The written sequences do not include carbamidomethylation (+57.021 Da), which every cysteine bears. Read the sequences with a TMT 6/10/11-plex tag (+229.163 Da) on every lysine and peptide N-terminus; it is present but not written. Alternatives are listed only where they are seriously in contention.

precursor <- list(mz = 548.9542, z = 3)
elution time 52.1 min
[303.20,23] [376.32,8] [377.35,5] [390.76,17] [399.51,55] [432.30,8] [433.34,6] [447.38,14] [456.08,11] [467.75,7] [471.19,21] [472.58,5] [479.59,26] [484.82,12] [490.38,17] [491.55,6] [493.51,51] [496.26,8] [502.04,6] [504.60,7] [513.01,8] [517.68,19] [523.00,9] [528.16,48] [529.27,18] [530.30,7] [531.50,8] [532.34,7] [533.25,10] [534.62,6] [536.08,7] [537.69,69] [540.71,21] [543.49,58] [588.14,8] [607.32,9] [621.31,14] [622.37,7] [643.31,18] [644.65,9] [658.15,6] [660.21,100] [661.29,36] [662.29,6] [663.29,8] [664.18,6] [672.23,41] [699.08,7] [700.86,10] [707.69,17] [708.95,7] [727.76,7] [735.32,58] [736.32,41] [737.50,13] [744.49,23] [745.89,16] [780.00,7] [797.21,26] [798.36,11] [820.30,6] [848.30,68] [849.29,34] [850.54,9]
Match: FLMNLHNNEAGR
How sure: 99%
Formula: C68[13C]4H114N21[15N]O20S; Monoisotopic mass: 1643.8405 Da; Protein's organism: Homo sapiens
Marked peaks:
* 303.20 = y3
* 399.51 = y7++
* 432.30 = y4
* 456.08 = y8++
* 490.38 = b2
* 491.55 = b2 M+1
* 493.51 = b6++
* 607.32 = b8++
* 621.31 = b3
* 622.37 = b3 M+1
* 660.21 = y6
* 661.29 = y6 M+1
* 672.23 = b9++
* 707.69 = b10++
* 735.32 = b4
* 797.21 = y7
* 798.36 = y7 M+1
* 848.30 = b5
* 849.29 = b5 M+1

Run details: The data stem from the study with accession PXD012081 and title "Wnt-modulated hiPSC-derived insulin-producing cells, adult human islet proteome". Sample species: Homo sapiens. Protein digestion was performed with trypsin. The measurements used Orbitrap Fusion as the mass spectrometer and CID for fragmentation. Fragment masses are of low resolution, good to about 0.5 m/z.